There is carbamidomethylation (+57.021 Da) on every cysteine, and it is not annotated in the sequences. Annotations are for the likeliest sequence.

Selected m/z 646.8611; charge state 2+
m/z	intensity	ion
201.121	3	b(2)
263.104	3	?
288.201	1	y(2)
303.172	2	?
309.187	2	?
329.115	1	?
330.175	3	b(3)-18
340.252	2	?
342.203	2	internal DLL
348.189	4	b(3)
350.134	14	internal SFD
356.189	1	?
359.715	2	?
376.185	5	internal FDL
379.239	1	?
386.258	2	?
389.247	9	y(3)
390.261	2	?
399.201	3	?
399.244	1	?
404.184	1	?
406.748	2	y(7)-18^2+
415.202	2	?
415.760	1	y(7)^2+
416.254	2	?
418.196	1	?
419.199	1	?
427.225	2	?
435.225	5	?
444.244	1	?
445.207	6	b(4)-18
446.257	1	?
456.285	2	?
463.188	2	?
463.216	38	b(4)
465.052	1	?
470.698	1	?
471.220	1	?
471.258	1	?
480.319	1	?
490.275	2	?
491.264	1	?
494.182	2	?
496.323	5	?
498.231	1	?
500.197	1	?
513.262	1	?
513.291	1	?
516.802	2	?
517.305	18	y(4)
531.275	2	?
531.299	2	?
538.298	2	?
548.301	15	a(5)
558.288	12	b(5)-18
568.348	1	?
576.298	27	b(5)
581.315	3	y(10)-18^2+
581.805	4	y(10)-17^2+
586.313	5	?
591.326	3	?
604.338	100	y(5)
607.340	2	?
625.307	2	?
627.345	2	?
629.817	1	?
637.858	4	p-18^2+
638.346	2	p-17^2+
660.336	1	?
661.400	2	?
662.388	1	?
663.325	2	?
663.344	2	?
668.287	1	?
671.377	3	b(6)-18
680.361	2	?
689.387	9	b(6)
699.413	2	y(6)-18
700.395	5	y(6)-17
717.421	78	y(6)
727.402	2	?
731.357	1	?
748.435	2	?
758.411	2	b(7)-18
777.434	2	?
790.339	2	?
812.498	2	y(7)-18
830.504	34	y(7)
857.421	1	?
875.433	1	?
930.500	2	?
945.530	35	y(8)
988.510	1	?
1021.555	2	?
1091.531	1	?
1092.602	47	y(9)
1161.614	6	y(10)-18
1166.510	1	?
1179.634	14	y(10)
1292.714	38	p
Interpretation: ISFDLLSQTLR
Reliability: 99%
Mods: none
Chemical formula: C58H97N15O18
Mass error: -4.6 ppm
Intensity explained: 82%
Bond coverage: 9 of 10
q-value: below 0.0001
Protein match: Riboflavin synthase (Amuc_1618, B2ULZ4)
Protein positions: 57-67
Taxon: Akkermansia muciniphila
Measured neutral mass: 1291.708 Da

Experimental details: The sample comes from Akkermansia muciniphila ATCC BAA-835. Sample conditions: strain: ATCC BAA-835; treatment: monoculture; medium: BHI base medium; material: cell pellet; time: 24 h. The digestion used trypsin. What were the spectra measured on? timsTOF Pro.